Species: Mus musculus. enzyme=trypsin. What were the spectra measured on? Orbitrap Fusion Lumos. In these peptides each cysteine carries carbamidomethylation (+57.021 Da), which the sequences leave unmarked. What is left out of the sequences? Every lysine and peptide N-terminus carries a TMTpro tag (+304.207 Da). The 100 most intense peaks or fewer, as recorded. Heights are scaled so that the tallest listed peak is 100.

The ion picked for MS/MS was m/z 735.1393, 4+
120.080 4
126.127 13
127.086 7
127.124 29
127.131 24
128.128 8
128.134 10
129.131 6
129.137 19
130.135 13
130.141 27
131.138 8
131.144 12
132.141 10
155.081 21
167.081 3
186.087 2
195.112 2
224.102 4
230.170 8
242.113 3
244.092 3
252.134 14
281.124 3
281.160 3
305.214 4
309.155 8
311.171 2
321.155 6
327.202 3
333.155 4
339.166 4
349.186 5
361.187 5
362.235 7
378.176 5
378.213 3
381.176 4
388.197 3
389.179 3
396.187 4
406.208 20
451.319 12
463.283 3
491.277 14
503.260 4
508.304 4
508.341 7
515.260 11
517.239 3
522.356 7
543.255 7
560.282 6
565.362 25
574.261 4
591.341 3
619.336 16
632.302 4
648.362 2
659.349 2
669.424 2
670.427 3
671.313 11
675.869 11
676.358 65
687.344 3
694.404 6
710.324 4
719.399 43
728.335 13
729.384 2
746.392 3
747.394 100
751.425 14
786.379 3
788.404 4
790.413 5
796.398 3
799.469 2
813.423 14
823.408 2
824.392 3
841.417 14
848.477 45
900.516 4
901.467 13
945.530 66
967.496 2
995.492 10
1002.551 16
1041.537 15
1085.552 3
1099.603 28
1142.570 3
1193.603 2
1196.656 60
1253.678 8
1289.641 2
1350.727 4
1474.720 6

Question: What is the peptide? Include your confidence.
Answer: GEQGAPGPSGFQGLPGPPGPPGEGGK 99%

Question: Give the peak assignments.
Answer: 120.080 Imm-F, 126.127 tag reporter, 127.086 internal PG-CO, 127.124 tag reporter, 127.131 tag reporter, 128.128 tag reporter, 128.134 tag reporter, 129.131 tag reporter, 129.137 tag reporter, 130.135 tag reporter, 130.141 tag reporter, 131.138 tag reporter, 131.144 tag reporter, 132.141 tag reporter, 155.081 internal PG, 186.087 internal QG, 195.112 internal PP, 224.102 internal GPS-H2O, 242.113 internal GPS, 244.092 internal GEG, 252.134 internal PGP, 305.214 intact tag, 309.155 internal GPPG, 333.155 internal GFQ, 339.166 internal PGPS, 349.186 internal PGPP, 362.235 b1, 381.176 internal PPGE, 389.179 internal PSGF, 396.187 internal PGPSG, 406.208 internal PGPPG, 451.319 y1, 463.283 a2, 491.277 b2, 503.260 internal PGPPGP, 508.341 y2, 517.239 internal PSGFQ, 543.255 internal PGPSGF, 565.362 y3, 574.261 internal PSGFQG, 591.341 a3, 619.336 b3, 648.362 a4, 675.869 y12++, 676.358 b4, 694.404 y4, 719.399 a5, 729.384 b5-H2O, 747.394 b5, 751.425 y5, 848.477 y6, 901.467 b7, 945.530 y7, 1002.551 y8, 1085.552 b9, 1099.603 y9, 1142.570 b10, 1196.656 y10, 1253.678 y11, 1289.641 b11, 1350.727 y12, 1474.720 b13

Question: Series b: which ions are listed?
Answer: b1, b2, b3, b4, b5, b7, b9, b10, b11 and b13.